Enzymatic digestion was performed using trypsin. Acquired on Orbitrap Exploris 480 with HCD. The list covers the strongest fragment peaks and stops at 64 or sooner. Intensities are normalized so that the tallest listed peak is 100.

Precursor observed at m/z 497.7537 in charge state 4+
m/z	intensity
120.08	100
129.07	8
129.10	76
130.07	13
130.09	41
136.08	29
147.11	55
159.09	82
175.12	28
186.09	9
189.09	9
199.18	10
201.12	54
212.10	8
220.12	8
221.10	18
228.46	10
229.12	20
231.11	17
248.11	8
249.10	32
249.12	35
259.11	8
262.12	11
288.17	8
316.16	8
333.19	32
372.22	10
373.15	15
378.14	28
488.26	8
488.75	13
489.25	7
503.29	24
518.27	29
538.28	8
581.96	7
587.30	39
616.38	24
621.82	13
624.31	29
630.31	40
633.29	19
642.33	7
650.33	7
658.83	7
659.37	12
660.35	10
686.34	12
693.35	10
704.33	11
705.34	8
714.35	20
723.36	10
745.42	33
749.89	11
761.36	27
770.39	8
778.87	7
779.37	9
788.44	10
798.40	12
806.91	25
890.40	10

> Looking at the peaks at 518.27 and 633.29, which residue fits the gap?
The residue matching the gap of 115.02 is aspartate (D), residue mass 115.03.

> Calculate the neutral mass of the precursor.
Take the m/z, subtract 1.00728, multiply what remains by 4, and you get 1986.986 Da.

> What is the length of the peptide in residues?
17 amino acid residues.

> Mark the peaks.
  147.11 y1
  333.19 y2
  518.27 y4
  633.29 y5
  704.33 y6
  761.36 y7
  890.40 y8
  693.35 y12++
  749.89 y13++
  806.91 y14++
  538.28 y14+++
  587.30 y15+++
  630.31 y16+++
  229.12 b2
  129.10 y1-H2O
  130.09 y1-NH3
  316.16 y2-NH3
  798.40 y14-NH3++
  201.12 a2
  129.07 internal-GA
  186.09 internal-GQ
  212.10 internal-PN
  262.12 internal-FN
  120.08 immonium F
  159.09 immonium W

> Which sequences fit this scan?
- VEFNIRKPNEGADGQWK (secure, 99%)